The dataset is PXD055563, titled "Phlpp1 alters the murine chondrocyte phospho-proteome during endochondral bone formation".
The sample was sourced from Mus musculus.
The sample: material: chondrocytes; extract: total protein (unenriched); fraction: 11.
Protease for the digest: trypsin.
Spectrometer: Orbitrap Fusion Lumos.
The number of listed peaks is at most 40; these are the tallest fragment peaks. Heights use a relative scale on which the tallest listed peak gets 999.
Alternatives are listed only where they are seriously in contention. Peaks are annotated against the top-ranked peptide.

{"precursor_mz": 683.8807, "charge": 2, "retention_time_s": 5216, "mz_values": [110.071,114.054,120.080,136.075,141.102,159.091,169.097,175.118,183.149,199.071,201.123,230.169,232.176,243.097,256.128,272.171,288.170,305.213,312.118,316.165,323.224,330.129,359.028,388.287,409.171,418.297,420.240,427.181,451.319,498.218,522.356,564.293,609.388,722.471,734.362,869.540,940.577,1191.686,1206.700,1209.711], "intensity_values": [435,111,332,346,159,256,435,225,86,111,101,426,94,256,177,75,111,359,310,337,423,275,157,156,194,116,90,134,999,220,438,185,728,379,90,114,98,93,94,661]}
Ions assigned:
451.319 y1 +K[TMTpro]
522.356 y2 +A
609.388 y3 +S
722.471 y4 +L
869.540 y5 +F
940.577 y6 +A
114.054 b1 +[Acetyl]-A
243.097 b2 +E
330.129 b3 +S
427.181 b4 +P
498.218 b5 +A
312.118 b3-18
409.171 b4-18
141.102 PA-28 internal
169.097 PA internal
201.123 LS internal
256.128 SPA internal
316.165 PAF internal
120.080 imm(F)
305.213 whole tag
Potential peptides:
1) [Acetyl]-AESPAFLSAK[TMTpro]	0.99
Modifications: acetylation on the N-terminus and a TMTpro tag on K10
Theoretical neutral mass: 1365.7465 Da
Backbone bonds with an ion: 9 of 9
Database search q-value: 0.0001
Measured neutral mass: 1365.747 Da
Order taken from the database: none